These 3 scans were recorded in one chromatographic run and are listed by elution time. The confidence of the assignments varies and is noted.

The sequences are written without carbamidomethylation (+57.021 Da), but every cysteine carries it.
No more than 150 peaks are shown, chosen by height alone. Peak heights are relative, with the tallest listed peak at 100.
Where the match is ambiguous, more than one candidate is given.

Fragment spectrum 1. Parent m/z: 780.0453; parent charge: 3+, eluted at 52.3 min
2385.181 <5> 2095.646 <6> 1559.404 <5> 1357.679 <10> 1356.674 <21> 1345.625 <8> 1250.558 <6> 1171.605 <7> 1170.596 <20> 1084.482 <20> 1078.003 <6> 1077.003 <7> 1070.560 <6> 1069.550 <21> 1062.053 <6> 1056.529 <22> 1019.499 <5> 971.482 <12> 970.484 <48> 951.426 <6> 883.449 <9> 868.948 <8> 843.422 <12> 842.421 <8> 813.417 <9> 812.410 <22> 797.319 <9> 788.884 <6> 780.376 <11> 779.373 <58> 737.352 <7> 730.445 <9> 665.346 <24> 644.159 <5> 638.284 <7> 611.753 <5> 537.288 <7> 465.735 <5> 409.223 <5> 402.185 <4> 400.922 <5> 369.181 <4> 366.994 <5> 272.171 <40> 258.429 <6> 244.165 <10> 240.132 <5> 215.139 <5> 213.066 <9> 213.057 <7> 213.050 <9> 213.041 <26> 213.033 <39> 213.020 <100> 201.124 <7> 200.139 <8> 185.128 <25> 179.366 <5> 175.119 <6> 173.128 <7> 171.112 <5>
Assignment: AIEEGVNHMWTVSAFQQHPR with an M+1 precursor - probable
Modifications: none | Monoisotopic mass: 2336.1120 Da | Explained intensity: 37% | Cleavages seen: 11 of 19
Peaks accounted for: y1 (175.119) | b2 (185.128) | y2 (272.171) | y4 (537.288) | y5 (665.346) | y6 (812.410) | y6 isotope (813.417) | y7 (883.449) | y8 (970.484) | y8 isotope (971.482) | y9 (1069.550) | y9 isotope (1070.560) | y18²⁺ (1077.003) | y10 (1170.596) | y10 isotope (1171.605) | b11-H2O (1250.558) | y11 (1356.674) | y11 isotope (1357.679)

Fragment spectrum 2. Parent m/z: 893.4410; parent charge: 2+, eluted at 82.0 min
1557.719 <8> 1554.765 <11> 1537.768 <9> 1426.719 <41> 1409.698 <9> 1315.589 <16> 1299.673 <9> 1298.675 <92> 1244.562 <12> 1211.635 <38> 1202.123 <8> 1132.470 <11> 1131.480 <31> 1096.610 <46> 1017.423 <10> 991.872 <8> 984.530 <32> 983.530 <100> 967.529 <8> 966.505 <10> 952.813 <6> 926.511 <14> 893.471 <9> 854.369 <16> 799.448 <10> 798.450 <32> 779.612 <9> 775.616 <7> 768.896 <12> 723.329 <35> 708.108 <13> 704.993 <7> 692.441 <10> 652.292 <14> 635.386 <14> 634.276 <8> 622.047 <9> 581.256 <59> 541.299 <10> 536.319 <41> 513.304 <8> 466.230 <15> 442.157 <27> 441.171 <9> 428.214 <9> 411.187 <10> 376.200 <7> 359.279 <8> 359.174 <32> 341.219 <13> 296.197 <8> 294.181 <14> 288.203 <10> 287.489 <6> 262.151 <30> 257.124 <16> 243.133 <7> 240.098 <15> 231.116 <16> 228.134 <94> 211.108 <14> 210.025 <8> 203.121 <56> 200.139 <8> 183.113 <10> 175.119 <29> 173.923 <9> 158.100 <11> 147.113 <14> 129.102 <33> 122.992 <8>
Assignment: MVQQSDLGQYVTFLR with an M+1 precursor - favoured; MVQQ[Deamidated]SDLGQYVTFLR - outside chance
Protein's organism: Homo sapiens
Peaks accounted for for the leading candidate: y1 (175.119) | int(VQ-CO) (200.139) | a2 (203.121) | int(VQ) (228.134) | b2 (231.116) | int(QQ) (257.124) | y2 (288.203) | b3 (359.174) | y4 (536.319) | y5 (635.386) | y13-H2O²⁺ (768.896) | y6 (798.450) | y6 isotope (799.448) | y7 (926.511) | y8-NH3 (966.505) | y8 (983.530) | y8 isotope (984.530) | y9 (1096.610) | y10 (1211.635) | y11 (1298.675) | y11 isotope (1299.673) | y12-NH3 (1409.698) | y12 (1426.719) | y13-NH3 (1537.768)

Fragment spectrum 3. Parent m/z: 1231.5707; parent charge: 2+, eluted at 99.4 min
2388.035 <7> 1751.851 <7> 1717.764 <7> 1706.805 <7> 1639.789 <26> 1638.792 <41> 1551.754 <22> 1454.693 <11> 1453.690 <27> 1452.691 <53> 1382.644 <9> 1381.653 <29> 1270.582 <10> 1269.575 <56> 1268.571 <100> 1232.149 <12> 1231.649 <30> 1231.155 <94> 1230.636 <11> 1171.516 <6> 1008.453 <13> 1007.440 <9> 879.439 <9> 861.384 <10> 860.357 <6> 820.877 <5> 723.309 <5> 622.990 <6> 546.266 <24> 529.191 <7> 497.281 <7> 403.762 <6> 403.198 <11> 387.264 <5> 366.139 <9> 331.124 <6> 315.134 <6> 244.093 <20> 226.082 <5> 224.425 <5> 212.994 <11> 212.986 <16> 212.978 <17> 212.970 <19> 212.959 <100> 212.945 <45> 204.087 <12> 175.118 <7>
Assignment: YSNEDTLSVALPYFWEHFDK with an M+1 precursor - probable
Modifications: none | Monoisotopic mass: 2460.1274 Da | Explained intensity: 49% | Cleavages seen: 10 of 19 | Protein's organism: Homo sapiens
Peaks accounted for: int(NE-H2O) (226.082) | int(NE) (244.093) | int(SNE) (331.124) | y4 (546.266) | int(PYFWE) (723.309) | y6 (861.384) | y7 (1008.453) | y8 (1171.516) | y9 (1268.571) | y9 isotope (1269.575) | y9 2nd isotope (1270.582) | y10 (1381.653) | y11 (1452.691) | y11 isotope (1453.690) | y11 2nd isotope (1454.693) | y12 (1551.754) | y13 (1638.792) | y13 isotope (1639.789) | y14 (1751.851)

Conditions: The biological material was derived from Homo sapiens. Conditioned medium fractionated with 30 kDa and 3 kDa spin filters; cell lysate short SDS-PAGE and in-gel digestion; nanoUPLC C18 reversed phase coupled to a Q Exactive Plus, positive mode, top-12 HCD, label-free. Conditions of this sample: strain: primary adipose-derived stem cells; medium: StemPro E8 serum- and albumin-free medium; time: 24 h preconditioning; method: nanoUPLC C18 reversed phase, Q Exactive Plus, positive mode, label-free. Protease for the digest: trypsin. Ions fragmented via HCD.